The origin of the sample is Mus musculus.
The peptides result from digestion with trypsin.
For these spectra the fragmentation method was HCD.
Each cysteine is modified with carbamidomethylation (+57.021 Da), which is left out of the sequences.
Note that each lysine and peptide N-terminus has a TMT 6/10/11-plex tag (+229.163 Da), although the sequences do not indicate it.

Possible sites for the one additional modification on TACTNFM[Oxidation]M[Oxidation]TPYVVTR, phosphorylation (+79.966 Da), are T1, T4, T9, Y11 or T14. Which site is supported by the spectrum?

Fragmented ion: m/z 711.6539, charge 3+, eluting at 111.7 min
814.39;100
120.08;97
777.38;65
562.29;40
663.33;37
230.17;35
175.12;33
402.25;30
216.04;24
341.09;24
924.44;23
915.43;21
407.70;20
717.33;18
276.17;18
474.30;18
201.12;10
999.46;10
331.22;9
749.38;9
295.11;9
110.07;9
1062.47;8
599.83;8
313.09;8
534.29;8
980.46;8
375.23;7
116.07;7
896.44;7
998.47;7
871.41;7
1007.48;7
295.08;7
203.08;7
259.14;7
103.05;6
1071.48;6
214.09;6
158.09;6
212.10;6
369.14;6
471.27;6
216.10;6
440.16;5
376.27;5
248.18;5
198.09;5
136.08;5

The ion evidence from y6 2+ at 407.70, y5 at 717.33 and y6 at 814.39 matches a modified Y11 and not a modification on T9. Looking at y2 at 276.17, y3 at 375.23 and y4 at 474.30, the match is with Y11, not with T14. ion(s): b4 at 663.33, b5 at 777.38 and y6 at 814.39 | fits: Y11 | does not fit: T4. Assigned site Y11: TACTNFM[Oxidation]M[Oxidation]TPY[Phospho]VVTR.

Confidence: 99%
Matched peaks:
- 120.08: F immonium
- 136.08: Y immonium
- 158.09: y1-NH3
- 175.12: y1
- 198.09: int. TN-H2O
- 201.12: int. VT
- 216.04: Y(ph) immonium
- 216.10: int. TN
- 230.17: tag ion
- 259.14: y2-NH3
- 276.17: y2
- 295.08: int. M[Oxidation]M[Oxidation]
- 295.11: int. FM[Oxidation]
- 313.09: int. PY[Phospho]-CO
- 331.22: b1
- 341.09: int. PY[Phospho]
- 375.23: y3
- 402.25: b2
- 407.70: y6 2+
- 440.16: int. PY[Phospho]V
- 474.30: y4
- 534.29: a3
- 562.29: b3
- 663.33: b4
- 717.33: y5
- 749.38: a5
- 777.38: b5
- 814.39: y6
- 896.44: a6
- 915.43: y7
- 924.44: b6
- 998.47: y8-CH4SO
- 1007.48: b7-CH4SO
- 1062.47: y8
- 1071.48: b7